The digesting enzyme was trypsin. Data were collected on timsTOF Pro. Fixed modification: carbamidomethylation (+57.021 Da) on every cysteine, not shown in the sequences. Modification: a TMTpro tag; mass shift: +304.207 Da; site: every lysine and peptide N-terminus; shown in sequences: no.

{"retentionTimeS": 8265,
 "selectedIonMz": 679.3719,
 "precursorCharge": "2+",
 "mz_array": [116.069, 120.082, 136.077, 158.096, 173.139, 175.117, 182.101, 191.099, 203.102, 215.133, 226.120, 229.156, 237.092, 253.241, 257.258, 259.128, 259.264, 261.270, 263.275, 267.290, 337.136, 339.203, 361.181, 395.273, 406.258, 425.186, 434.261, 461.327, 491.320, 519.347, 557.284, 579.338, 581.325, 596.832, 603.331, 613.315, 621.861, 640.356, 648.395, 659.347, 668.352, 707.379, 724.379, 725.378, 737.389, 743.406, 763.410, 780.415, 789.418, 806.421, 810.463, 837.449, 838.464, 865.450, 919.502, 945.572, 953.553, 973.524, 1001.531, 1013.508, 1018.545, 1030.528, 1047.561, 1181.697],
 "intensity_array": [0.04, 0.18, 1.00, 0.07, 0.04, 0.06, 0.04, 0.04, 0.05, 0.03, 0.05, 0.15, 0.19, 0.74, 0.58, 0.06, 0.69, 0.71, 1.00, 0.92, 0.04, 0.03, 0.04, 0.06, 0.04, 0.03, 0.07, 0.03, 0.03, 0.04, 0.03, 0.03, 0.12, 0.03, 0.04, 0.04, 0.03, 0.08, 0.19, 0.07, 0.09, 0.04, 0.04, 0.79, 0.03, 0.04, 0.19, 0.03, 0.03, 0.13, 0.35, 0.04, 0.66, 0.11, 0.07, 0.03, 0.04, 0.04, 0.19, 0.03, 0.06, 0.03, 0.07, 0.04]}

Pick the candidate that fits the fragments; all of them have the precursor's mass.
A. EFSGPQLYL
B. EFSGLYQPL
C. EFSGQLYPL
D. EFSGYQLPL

EFSGLYQPL (B).

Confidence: almost certain
Peak identities: {"120.082": "imm. F", "136.077": "imm. Y", "229.156": "y2", "339.203": "y3-18", "406.258": "a1", "434.261": "b1", "581.325": "b2", "640.356": "a3", "668.352": "b3", "707.379": "b4-18", "725.378": "b4", "838.464": "b5", "1001.531": "b6"}